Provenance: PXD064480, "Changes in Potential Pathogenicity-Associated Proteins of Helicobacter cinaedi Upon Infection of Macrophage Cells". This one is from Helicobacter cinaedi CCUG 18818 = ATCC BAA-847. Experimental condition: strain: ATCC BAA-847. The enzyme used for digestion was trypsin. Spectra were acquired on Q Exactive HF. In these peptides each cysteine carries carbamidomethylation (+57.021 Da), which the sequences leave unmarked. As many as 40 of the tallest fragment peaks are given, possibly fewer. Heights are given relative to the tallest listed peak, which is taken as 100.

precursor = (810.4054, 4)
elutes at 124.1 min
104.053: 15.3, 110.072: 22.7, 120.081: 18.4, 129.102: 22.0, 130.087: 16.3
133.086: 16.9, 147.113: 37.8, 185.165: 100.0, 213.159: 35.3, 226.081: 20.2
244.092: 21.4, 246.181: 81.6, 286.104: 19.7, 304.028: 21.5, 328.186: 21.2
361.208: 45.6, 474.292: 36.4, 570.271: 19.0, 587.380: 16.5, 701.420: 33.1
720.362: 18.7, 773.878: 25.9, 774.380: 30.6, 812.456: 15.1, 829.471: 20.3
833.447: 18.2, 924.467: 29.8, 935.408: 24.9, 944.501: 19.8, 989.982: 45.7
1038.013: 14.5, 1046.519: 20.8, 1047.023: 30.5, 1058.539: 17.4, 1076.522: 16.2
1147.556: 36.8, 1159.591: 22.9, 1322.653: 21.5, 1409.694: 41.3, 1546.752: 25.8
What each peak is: 147.113 is y1 +K, 246.181 is y2 +V, 361.208 is y3 +D, 474.292 is y4 +L, 587.380 is y5 +L, 701.420 is y6 +N, 829.471 is y7 +Q, 944.501 is y8 +D, 1058.539 is y9 +N, 1159.591 is y10 +T, 1322.653 is y11 +Y, 1409.694 is y12 +S, 1546.752 is y13 +H, 773.878 is y13(2+), 924.467 is y16(2+) +STI, 989.982 is y17(2+) +M, 1046.519 is y18(2+) +L, 213.159 is b2 +VL, 328.186 is b3 +D, 720.362 is b7, 833.447 is b8 +I, 1076.522 is b10 +EN, 1147.556 is b11 +A, 129.102 is y1-H2O, 130.087 is y1-NH3, 812.456 is y7-NH3, 1038.013 is y18-NH3(2+), 185.165 is a2, 226.081 is internal-EN-H2O, 244.092 is internal-EN, 104.053 is M immonium, 110.072 is H immonium, 120.081 is F immonium, 774.380 is y13(2+) isotope, 1047.023 is y18(2+) isotope
Matches:
#1 VLDSTFGIENALMSTIHSYTNDQNLLDVK (0.99)
Mods: none; Error: +1.9 ppm; Intensity explained: 91%; Protein match: Glyceraldehyde-3-phosphate dehydrogenase (gap, A0AAI8MQ04); Residues: 158-186; Taxon: Helicobacter cinaedi; Measured neutral mass: 3237.592 Da; Order not shown by the fragments: V1-L2, S4-G7, E9-N10, S14-I16